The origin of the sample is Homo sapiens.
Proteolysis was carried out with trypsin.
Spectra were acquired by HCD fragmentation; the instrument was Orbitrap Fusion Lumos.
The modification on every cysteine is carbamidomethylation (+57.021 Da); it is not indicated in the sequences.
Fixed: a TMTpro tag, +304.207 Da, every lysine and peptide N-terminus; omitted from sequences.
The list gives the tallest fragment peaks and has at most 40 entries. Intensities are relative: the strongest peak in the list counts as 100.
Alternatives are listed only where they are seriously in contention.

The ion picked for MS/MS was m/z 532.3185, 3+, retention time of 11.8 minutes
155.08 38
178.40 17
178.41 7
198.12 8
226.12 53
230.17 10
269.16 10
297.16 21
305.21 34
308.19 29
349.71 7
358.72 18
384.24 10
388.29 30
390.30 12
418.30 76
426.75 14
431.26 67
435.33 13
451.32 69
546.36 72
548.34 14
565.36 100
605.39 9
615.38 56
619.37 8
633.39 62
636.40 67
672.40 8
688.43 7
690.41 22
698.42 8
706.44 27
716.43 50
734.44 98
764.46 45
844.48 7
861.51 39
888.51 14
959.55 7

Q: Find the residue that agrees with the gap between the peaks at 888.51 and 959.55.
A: The distance between the peaks is 71.04, which fits the residue mass of alanine (A), 71.04.

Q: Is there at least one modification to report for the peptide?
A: Negative.

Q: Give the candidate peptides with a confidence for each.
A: LQSTPGAANK
Posterior probability: 99%

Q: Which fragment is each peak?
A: PG internal at 155.08 | PGA internal at 226.12 | PGAA internal at 297.16 | intact tag at 305.21 | a(1) at 390.30 | b(1) at 418.30 | y(6)^2 at 431.26 | y(1) at 451.32 | b(2) at 546.36 | y(2)-NH3 at 548.34 | y(2) at 565.36 | a(3) at 605.39 | b(3)-H2O at 615.38 | y(3)-NH3 at 619.37 | b(3) at 633.39 | y(3) at 636.40 | y(4)-NH3 at 690.41 | a(4) at 706.44 | b(4)-H2O at 716.43 | b(4) at 734.44 | y(5) at 764.46 | y(6)-NH3 at 844.48 | y(6) at 861.51 | b(6) at 888.51 | b(7) at 959.55

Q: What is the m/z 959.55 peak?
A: Identity of m/z 959.55: b(7) - the first 7 residues (LQSTPGA), charge 1+.